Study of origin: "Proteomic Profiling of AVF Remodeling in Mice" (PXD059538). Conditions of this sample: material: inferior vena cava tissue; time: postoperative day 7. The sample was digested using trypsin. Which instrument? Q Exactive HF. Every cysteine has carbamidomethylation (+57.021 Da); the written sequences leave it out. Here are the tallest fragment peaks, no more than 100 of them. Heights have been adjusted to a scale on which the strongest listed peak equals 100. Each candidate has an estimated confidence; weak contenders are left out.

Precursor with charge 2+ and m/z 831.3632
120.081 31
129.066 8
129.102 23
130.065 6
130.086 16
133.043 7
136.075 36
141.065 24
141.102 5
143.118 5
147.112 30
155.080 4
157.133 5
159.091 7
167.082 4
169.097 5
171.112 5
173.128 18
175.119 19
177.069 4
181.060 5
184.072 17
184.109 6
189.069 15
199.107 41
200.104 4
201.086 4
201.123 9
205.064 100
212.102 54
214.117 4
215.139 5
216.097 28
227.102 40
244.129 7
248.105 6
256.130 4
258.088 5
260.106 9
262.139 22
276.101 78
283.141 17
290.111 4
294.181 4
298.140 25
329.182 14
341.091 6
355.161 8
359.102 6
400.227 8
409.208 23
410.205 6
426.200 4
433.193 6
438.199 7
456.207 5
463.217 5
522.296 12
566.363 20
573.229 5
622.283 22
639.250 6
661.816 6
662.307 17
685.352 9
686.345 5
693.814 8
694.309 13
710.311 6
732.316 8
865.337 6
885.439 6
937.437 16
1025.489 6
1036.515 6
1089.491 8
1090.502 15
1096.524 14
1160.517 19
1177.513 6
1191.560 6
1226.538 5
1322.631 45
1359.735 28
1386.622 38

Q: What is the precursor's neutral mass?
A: 1660.712 Da, the result of (m/z minus 1.00728) times 2.

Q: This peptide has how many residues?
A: Peptide length = 15 residues.

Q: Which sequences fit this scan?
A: M[Oxidation]GAPEAGM[Oxidation]AEYLFDK
Certainty: 0.99

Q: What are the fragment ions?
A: {"147.112": "y1", "262.139": "y2", "409.208": "y3", "522.296": "y4", "685.352": "y5", "885.439": "y7", "1089.491": "y9", "1160.517": "y10", "1386.622": "y12", "693.814": "y12(2+)", "205.064": "b2", "276.101": "b3", "573.229": "b6", "129.102": "y1-H2O", "130.086": "y1-NH3", "244.129": "y2-H2O", "1025.489": "y9-CH4SO", "1096.524": "y10-CH4SO", "1322.631": "y12-CH4SO", "661.816": "y12-CH4SO(2+)", "141.065": "b2-CH4SO", "212.102": "b3-CH4SO", "258.088": "b3-H2O", "438.199": "b5-CH4SO", "177.069": "a2", "248.105": "a3", "298.140": "APE internal", "355.161": "GAPE internal", "120.081": "imm F", "136.075": "imm Y"}

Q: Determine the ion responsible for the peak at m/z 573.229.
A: m/z 573.229 is due to b6, that is, the first 6 residues (MGAPEA), charge 1+.

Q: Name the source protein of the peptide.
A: Ferritin heavy chain (Fth1, P09528), residues 159 to 173.

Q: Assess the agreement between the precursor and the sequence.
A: Expected m/z 831.3629; deviation +0.3 ppm.